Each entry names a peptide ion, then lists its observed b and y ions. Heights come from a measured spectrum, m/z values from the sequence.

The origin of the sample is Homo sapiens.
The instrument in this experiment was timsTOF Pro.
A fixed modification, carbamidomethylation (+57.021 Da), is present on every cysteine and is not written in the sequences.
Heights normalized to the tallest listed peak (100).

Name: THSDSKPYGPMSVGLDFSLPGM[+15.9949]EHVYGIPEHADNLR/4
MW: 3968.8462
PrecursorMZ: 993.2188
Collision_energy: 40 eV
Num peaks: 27
288.203 45 y2
476.236 20 y8++
644.785 80 b12++
656.300 62 b6
694.319 52 b13++
722.830 50 b14++
779.372 75 b15++
836.885 81 b16++
910.420 86 b17++
916.416 15 b8
951.464 67 y8
953.936 6 b18++
973.437 42 b9
975.960 58 y17++
1010.478 82 b19++
1032.502 100 y18++
1059.004 73 b20++
1064.548 58 y9
1070.490 29 b10
1076.018 68 y19++
1121.570 33 y10
1149.552 48 y20++
1207.066 97 y21++
1263.608 71 y22++
1292.118 56 y23++
1343.617 60 b25++
1385.169 38 y25++

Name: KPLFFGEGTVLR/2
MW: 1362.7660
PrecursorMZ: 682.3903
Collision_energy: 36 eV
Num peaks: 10
486.307 55 b4
545.341 38 y5
633.376 53 b5
674.383 40 y6
690.397 100 b6
731.405 36 y7
878.473 52 y8
1025.542 23 y9
1138.625 45 y10
1235.678 34 y11

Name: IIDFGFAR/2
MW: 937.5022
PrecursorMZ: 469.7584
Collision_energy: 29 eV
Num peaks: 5
450.246 68 y4
489.271 48 b4
597.314 100 y5
712.341 86 y6
825.425 30 y7

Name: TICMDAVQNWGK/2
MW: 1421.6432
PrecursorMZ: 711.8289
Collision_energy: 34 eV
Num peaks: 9
375.170 41 b3
504.257 34 y4
621.237 100 b5
632.315 49 y5
802.421 40 y7
917.448 53 y8
1048.488 51 y9
1208.519 29 y10
1219.523 30 b10

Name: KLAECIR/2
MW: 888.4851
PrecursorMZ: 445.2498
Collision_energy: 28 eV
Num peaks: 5
288.203 36 y2
448.234 39 y3
577.276 75 y4
648.313 82 y5
761.397 100 y6

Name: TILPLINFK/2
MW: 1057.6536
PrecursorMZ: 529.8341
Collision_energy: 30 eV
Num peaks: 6
294.181 100 y2
408.224 47 y3
521.308 60 y4
634.392 67 y5
731.445 70 y6
844.529 30 y7

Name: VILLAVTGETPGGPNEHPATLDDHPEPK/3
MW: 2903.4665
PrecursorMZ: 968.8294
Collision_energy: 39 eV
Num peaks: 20
326.244 68 b3
439.328 72 b4
470.261 64 y4
510.365 55 b5
607.320 41 y5
609.433 38 b6
610.301 81 y11++
710.481 42 b7
767.503 68 b8
877.411 69 y16++
896.545 53 b9
954.448 46 y18++
997.593 32 b10
1004.972 100 y19++
1069.493 77 y20++
1098.004 60 y21++
1148.527 72 y22++
1198.062 48 y23++
1219.595 36 y11
1233.580 66 y24++

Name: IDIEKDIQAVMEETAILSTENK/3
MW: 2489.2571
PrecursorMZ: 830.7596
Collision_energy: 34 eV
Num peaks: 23
390.198 62 y3
478.258 92 b8++
491.246 77 y4
513.777 65 b9++
553.290 68 y10++
578.278 95 y5
628.831 93 b11++
691.362 56 y6
693.353 81 b12++
757.874 98 b13++
804.446 67 y7
832.414 100 y15++
843.916 65 b15++
875.483 47 y8
900.458 22 b16++
955.509 18 b8
976.531 46 y9
1010.517 53 y18++
1026.547 46 b9
1105.573 62 y10
1125.615 85 b10
1234.616 37 y11
1256.656 31 b11

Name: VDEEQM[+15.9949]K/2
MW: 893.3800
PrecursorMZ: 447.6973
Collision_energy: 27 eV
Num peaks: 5
294.148 77 y2
422.207 100 y3
551.249 67 y4
680.292 80 y5
795.319 70 y6

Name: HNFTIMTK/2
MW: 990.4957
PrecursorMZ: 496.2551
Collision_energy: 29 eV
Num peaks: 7
379.201 51 y3
399.178 70 b3
500.225 100 b4
593.333 28 y5
613.309 52 b5
740.401 88 y6
854.444 48 y7

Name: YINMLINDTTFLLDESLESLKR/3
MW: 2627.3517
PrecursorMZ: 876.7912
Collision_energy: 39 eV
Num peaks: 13
391.198 36 b3
522.238 93 b4
635.322 51 b5
745.457 38 y6
826.449 100 y14++
940.984 58 y16++
961.531 100 y8
997.526 63 y17++
1054.068 92 y18++
1076.558 8 y9
1176.609 29 y20++
1189.642 39 y10
1302.726 44 y11

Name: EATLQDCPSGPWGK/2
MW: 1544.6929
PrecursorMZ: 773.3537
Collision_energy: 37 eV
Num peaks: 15
204.134 33 y2
302.135 44 b3
390.214 60 y3
415.219 54 b4
487.266 69 y4
543.277 56 b5
544.288 73 y5
631.320 81 y6
728.373 100 y7
818.335 44 b7
888.403 33 y8
1003.430 48 y9
1131.489 51 y10
1244.573 44 y11
1345.620 61 y12

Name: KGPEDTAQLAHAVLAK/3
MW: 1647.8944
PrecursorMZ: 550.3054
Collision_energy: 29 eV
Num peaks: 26
331.234 21 y3
412.219 17 b4
470.740 53 b9++
475.793 56 y9++
501.340 28 y5
511.311 17 y10++
527.246 20 b5
561.835 17 y11++
574.788 100 b11++
610.307 47 b12++
628.294 26 b6
638.398 37 y6
659.841 30 b13++
683.870 33 y13++
699.331 47 b7
709.436 78 y7
716.383 44 b14++
732.396 51 y14++
751.902 38 b15++
760.907 44 y15++
822.520 23 y8
827.389 43 b8
940.473 57 b9
950.578 20 y9
1011.511 39 b10
1021.615 28 y10